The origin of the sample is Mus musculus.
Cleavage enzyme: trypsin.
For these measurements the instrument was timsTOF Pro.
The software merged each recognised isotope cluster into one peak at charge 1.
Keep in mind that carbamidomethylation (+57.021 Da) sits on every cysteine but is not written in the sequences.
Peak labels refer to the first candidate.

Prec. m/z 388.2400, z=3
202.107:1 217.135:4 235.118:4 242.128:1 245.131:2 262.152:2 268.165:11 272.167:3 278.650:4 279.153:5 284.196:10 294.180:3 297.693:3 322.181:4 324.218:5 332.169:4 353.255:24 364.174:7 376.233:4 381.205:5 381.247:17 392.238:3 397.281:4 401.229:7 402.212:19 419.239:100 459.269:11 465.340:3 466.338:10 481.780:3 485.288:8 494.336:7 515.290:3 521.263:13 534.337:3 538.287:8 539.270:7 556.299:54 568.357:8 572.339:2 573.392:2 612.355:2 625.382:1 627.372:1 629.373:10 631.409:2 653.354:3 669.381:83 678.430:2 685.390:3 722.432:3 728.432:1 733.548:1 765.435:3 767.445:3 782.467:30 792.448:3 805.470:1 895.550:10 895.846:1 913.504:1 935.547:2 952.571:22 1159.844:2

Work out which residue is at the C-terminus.
That is arginine (R).

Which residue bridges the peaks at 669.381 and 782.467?
Here the gap is 113.086, a match for leucine or isoleucine (L/I) with its residue mass of 113.084.

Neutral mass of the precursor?
The value is 1161.698 Da, the product of (m/z − 1.00728) and 3.

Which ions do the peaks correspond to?
419.239  y3+ +PFR
556.299  y4+ +H
278.650  y4++
669.381  y5+ +L
782.467  y6+ +L
895.550  y7+ +L
952.571  y8+ +G
268.165  b3+ +PLG
381.247  b4+ +L
494.336  b5+ +L
401.229  y3-H2O+
402.212  y3-NH3+
538.287  y4-H2O+
539.270  y4-NH3+
765.435  y6-NH3+
935.547  y8-NH3+
353.255  a4+
466.338  a5+
235.118  int(HP)
284.196  int(LGL)
397.281  int(LGLL)

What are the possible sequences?
PLGLLLHPFR 99%

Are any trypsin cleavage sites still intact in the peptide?
None were missed.